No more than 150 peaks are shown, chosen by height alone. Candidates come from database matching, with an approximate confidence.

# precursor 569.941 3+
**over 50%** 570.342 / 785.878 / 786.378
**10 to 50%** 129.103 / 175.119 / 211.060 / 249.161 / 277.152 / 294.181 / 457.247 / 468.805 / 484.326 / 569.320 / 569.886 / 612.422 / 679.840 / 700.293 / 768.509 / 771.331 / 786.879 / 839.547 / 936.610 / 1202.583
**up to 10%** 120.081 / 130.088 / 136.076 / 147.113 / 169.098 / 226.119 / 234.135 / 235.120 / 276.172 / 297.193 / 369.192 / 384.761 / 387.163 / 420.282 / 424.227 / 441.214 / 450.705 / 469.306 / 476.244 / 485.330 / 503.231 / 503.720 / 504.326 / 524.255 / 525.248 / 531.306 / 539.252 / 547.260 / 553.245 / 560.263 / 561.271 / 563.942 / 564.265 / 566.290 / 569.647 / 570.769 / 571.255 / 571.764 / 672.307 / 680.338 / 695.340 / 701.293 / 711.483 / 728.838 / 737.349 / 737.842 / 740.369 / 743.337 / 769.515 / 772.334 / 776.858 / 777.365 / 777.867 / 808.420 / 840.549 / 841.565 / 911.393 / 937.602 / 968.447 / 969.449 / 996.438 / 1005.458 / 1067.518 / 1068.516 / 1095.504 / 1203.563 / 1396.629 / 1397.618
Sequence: HPDRPHC(cam)LEYIDR
Match confidence: high, 99%
Modified residues: carbamidomethylation on C7 | Cleavages seen: 9 of 12 | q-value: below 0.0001 | Taxon: Brucella abortus
Assignments: 175.12: y1 +R, 566.29: y4 +YID, 695.34: y5 +E, 808.42: y6 +L, 968.45: y7 +C(cam), 1202.58: y9 +PH, 679.84: y10++ +R, 737.35: y11++ +D, 785.88: y12++ +P, 524.26: y12+++, 235.12: b2 +HP, 740.37: b6, 450.71: b7++ +C(cam), 571.76: b9++ +LE, 728.84: y11-NH3++, 776.86: y12-H2O++, 777.37: y12-NH3++, 996.44: b8-NH3, 563.94: parent-H2O+++, 564.27: parent-NH3+++, 369.19: int(PDR), 136.08: Imm-Y, 680.34: y10++ 13C, 777.87: y12-NH3++ 13C, 786.38: y12++ 13C, 786.88: y12++ 13C2, 969.45: y7 13C
Probably mixed in: DRDPSEAPAGVKPVIR [z=3] - 387.16: b3, 484.33: y4, 612.42: y5, 700.29: b6, 768.51: y7, 771.33: b7, 839.55: y8, 1095.50: b11

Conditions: Organism of origin: Brucella abortus. Conditions of this sample: strain: 104-M; material: cells. Digested with trypsin. Instrument for these spectra: Q Exactive.